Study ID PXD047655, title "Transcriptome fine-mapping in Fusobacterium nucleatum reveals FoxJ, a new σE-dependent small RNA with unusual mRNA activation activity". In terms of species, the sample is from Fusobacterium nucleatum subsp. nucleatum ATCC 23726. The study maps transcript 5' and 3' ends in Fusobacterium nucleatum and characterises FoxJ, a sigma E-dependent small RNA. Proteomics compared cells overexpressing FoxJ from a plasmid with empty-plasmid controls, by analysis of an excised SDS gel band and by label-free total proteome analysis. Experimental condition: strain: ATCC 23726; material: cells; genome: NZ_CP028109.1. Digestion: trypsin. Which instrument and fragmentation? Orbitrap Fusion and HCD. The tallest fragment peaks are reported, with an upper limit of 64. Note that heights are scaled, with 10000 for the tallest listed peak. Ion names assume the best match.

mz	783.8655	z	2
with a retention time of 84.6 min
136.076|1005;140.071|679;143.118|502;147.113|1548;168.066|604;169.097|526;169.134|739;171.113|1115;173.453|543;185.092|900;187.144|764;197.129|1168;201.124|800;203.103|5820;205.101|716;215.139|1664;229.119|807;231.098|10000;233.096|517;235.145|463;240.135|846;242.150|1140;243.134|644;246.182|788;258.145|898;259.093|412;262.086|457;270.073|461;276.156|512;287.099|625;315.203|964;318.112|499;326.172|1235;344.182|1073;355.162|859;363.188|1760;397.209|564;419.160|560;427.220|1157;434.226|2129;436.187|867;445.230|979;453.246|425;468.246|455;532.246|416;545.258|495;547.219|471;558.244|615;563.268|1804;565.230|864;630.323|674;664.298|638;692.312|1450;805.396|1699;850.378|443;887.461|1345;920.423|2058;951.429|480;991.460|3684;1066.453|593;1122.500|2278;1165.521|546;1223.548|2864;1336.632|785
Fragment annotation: y1 (147.113), internal-IT-CO (187.144), internal-IT-H2O (197.129), internal-DL-CO (201.124), a2 (203.103), internal-TM-CO (205.101), internal-IT (215.139), internal-DL (229.119), b2 (231.098), internal-TM (233.096), internal-EI (243.134), y2-H2O (258.145), internal-EE (259.093), y2 (276.156), internal-MAD (318.112), b3-H2O (326.172), b3 (344.182), y3 (363.188), internal-TMAD (419.160), b4-H2O (427.220), y4 (434.226), b4 (445.230), y5-H2O (545.258), y5 (563.268), y6 (692.312), y7 (805.396), y8 (920.423), y9 (991.460), y10 (1122.500), y11 (1223.548), y12 (1336.632)
Suggested sequence: TEITMADLEEASEK (99%)
Elemental formula: C64H107N15O28S | Theoretical neutral mass: 1565.7131 Da | Error: +2.2 ppm | Intensity explained: 70% | From protein: ATP-dependent zinc metalloprotease FtsH (hflB, D5RDE4) | Protein positions: 498-511 | Protein's organism: Fusobacterium nucleatum | Residues the ladder does not order: T1-E2